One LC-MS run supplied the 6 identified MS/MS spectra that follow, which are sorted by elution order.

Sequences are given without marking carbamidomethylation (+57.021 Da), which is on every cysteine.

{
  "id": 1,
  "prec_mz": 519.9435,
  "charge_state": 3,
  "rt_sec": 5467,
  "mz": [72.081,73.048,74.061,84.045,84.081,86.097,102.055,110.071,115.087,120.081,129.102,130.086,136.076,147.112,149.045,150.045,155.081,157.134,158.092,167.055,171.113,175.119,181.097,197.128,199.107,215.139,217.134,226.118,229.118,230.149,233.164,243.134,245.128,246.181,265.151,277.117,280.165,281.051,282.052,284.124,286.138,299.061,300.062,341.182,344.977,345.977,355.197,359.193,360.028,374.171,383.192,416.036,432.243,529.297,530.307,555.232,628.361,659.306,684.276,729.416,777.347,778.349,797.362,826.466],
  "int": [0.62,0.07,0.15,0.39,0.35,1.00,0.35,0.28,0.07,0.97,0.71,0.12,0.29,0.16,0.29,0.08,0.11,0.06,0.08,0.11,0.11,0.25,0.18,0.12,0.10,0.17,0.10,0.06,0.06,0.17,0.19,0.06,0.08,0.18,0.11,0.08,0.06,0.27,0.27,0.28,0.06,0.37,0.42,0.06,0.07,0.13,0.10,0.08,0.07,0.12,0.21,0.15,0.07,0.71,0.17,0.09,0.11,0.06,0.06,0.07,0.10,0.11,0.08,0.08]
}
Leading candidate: TKEPFEPTVPGEVK, high
Monoisotopic mass: 1556.8086 Da | Share of listed intensity explained: 49% | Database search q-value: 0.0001 | Measured neutral mass: 1556.809 Da
Fragment ions:
mz,ion
72.08,immonium V
74.06,y(1)++
84.05,immonium E-H2O
84.08,immonium K-NH3
102.06,immonium E
120.08,immonium F
129.10,y(1)-H2O+
130.09,y(1)-NH3+
147.11,y(1)+
230.15,b(2)+
246.18,y(2)+
265.15,y(5)++
284.12,PGE internal
286.14,GEV internal
341.18,b(3)-H2O+
355.20,KEP internal
359.19,b(3)+
374.17,EPF internal
383.19,VPGE internal
432.24,y(4)+
529.30,y(5)+
628.36,y(6)+
729.42,y(7)+
826.47,y(8)+

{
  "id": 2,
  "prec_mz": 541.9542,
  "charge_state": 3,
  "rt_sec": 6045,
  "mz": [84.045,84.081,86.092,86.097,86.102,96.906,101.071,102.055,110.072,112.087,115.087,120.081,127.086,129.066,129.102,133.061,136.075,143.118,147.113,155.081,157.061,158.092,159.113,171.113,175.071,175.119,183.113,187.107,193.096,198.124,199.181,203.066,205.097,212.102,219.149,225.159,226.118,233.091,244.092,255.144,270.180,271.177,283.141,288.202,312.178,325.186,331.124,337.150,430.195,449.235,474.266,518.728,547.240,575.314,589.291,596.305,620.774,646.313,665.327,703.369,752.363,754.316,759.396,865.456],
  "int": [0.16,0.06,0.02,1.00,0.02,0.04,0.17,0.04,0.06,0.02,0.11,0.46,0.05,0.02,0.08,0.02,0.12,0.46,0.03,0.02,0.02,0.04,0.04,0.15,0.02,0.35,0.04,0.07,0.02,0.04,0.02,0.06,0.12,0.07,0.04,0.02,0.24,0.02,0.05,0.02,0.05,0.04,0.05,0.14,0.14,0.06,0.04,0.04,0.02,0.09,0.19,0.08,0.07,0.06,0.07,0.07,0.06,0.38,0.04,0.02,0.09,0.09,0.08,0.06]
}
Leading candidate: GQHTVTGALLGDGELR, fairly high
Monoisotopic mass: 1622.8376 Da | Share of listed intensity explained: 45% | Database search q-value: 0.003 | Measured neutral mass: 1622.841 Da
Fragment ions:
mz,ion
84.05,immonium E-H2O
86.10,immonium L/I
101.07,immonium Q
102.06,immonium E
110.07,immonium H
112.09,immonium R-NH3
158.09,a(2)+
175.12,y(1)+
271.18,y(2)-NH3+
288.20,y(2)+
474.27,y(4)+
589.29,y(5)+
646.31,y(6)+
752.36,b(8)+
759.40,y(7)+
865.46,b(9)+

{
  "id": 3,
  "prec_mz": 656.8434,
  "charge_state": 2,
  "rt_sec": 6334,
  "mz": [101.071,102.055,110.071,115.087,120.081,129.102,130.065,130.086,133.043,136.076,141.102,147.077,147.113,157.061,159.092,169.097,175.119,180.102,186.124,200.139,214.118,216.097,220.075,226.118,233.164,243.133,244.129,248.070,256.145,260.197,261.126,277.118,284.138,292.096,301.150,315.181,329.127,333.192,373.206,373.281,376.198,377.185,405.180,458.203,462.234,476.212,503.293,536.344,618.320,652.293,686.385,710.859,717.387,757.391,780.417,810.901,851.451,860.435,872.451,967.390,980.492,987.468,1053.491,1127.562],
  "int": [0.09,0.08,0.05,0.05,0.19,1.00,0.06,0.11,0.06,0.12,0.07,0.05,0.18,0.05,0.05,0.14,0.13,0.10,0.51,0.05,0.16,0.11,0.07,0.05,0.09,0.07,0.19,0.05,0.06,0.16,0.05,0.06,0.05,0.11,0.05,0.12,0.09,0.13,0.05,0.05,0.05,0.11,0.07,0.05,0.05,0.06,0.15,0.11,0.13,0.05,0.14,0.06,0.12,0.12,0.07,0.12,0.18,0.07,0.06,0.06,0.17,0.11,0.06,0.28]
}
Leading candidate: GKFEAEDYLLK, high
Monoisotopic mass: 1311.6711 Da | Share of listed intensity explained: 50% | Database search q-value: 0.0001 | Measured neutral mass: 1311.672 Da
Fragment ions:
mz,ion
102.06,immonium E
120.08,immonium F
129.10,y(1)-H2O+
130.09,y(1)-NH3+
136.08,immonium Y
147.11,y(1)+
169.10,b(2)-NH3+
186.12,b(2)+
260.20,y(2)+
315.18,b(3)-H2O+
333.19,b(3)+
373.28,y(3)+
462.23,b(4)+
536.34,y(4)+
780.42,y(6)+
851.45,y(7)+
980.49,y(8)+
1053.49,b(9)+
1127.56,y(9)+

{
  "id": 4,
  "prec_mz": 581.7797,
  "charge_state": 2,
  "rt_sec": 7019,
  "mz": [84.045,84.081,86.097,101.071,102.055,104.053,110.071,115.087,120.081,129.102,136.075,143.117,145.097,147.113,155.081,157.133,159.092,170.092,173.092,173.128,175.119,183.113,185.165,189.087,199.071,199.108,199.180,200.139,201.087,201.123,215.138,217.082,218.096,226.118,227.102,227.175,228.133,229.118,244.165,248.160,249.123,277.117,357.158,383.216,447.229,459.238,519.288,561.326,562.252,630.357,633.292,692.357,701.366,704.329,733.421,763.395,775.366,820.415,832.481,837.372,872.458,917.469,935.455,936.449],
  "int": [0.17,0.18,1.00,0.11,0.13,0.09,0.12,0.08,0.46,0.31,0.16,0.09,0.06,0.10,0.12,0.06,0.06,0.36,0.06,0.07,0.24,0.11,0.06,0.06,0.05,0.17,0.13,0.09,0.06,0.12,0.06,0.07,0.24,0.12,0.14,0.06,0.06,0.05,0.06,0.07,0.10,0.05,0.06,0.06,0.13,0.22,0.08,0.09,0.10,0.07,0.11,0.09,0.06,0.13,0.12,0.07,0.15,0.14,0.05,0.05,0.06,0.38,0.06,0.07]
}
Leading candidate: NMPGAMIAMAR, high
Monoisotopic mass: 1161.5457 Da | Share of listed intensity explained: 32% | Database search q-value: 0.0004 | Measured neutral mass: 1161.545 Da
Fragment ions:
mz,ion
86.10,immonium L/I
104.05,immonium M
175.12,y(1)+
218.10,a(2)+
226.12,PGA internal
357.16,MPGA internal
459.24,y(9)++
692.36,y(6)+
763.40,y(7)+
820.42,y(8)+
917.47,y(9)+
Further peaks fit a co-eluting peptide: MKTPLTEAVAAADSQGR, charge 3, m/z 582.63; its peaks: y(4)+ 447.23, y(6)+ 633.29, y(7)+ 704.33, y(8)+ 775.37, b(8)+ 872.46

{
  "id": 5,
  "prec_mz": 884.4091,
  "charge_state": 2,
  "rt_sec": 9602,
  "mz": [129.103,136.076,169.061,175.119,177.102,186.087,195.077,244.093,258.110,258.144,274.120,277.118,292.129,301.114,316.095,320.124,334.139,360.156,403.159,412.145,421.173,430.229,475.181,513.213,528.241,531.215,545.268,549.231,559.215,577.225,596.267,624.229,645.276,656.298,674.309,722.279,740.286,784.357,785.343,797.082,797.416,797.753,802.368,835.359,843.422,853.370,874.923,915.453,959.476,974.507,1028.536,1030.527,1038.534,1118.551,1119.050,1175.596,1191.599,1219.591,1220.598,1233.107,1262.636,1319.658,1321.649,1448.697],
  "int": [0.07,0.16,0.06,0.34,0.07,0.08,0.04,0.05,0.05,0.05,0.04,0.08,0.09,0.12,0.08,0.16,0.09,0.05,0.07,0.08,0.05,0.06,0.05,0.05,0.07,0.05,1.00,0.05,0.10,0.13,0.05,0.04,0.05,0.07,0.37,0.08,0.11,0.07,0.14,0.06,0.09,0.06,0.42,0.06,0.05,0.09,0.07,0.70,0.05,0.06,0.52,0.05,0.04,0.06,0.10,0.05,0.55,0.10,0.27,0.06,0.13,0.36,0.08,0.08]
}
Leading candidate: DGFEGAYLLQEPGTDR, high
Monoisotopic mass: 1766.8111 Da | Share of listed intensity explained: 71% | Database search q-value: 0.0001 | Measured neutral mass: 1766.804 Da
Fragment ions:
mz,ion
136.08,immonium Y
175.12,y(1)+
258.11,QE internal
277.12,FE internal
292.13,a(3)+
320.12,b(3)+
334.14,GFE internal
421.17,EGAY internal
528.24,y(5)-NH3+
545.27,y(5)+
549.23,a(6)+
559.22,b(6)-H2O+
577.23,b(6)+
656.30,y(6)-H2O+
674.31,y(6)+
722.28,b(7)-H2O+
740.29,b(7)+
784.36,y(7)-H2O+
785.34,y(7)-NH3+
802.37,y(7)+
835.36,b(8)-H2O+
853.37,b(8)+
915.45,y(8)+
1028.54,y(9)+
1191.60,y(10)+
1262.64,y(11)+
1319.66,y(12)+
1448.70,y(13)+

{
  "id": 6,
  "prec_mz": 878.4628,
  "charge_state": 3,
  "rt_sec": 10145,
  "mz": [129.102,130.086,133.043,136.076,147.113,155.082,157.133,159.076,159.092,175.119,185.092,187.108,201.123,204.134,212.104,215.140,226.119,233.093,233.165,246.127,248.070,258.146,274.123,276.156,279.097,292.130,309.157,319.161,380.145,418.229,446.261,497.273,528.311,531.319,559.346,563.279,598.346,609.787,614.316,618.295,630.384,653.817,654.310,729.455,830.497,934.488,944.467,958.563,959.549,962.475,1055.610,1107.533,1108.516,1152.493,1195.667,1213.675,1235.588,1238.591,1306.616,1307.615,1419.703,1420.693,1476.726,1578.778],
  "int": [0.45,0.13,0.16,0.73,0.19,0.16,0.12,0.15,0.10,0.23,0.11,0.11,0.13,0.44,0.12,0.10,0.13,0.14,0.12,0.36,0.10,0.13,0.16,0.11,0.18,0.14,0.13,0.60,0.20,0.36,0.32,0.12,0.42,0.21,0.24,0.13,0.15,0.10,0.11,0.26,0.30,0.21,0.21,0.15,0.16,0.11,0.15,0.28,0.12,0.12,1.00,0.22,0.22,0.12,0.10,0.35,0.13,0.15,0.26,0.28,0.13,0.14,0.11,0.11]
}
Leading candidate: CLNGLRETYQALGTPGSSVAVAIQK, fairly high
Monoisotopic mass: 2632.3643 Da | Share of listed intensity explained: 32% | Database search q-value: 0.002 | Measured neutral mass: 2632.367 Da
Fragment ions:
mz,ion
129.10,y(1)-H2O+
130.09,y(1)-NH3+
133.04,a(1)+
136.08,immonium Y
147.11,y(1)+
246.13,a(2)+
258.15,y(2)-NH3+
274.12,b(2)+
609.79,b(10)-NH3++
618.30,b(10)++
653.82,b(11)++
944.47,b(8)+
959.55,y(10)+
1107.53,b(9)+
1235.59,b(10)+
1306.62,b(11)+
1307.62,b(11)+ 13C
1419.70,b(12)+
1476.73,b(13)+

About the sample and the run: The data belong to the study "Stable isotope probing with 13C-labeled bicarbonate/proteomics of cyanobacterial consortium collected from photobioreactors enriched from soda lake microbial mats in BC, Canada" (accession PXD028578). Stable isotope probing with 13C-bicarbonate combined with metaproteomics was used to follow carbon transfer from the cyanobacterium Candidatus Phormidium alkaliphilum to heterotrophic members of an alkaliphilic soda-lake consortium. Cultures from a stirred photobioreactor received 2% 13C bicarbonate under a 16:8 h light:dark cycle. Samples were taken initially and at the end of each day and night over two days. Experimental condition: organism: cyanobacterial consortium (Candidatus Phormidium alkaliphilum with heterotrophic bacteria); material: cell pellet; treatment: 13C-bicarbonate (2% 13C); setting: stirred photobioreactor, 16:8 h light:dark. The digest was prepared with trypsin. MS2 spectra: HCD, acquired on Q Exactive.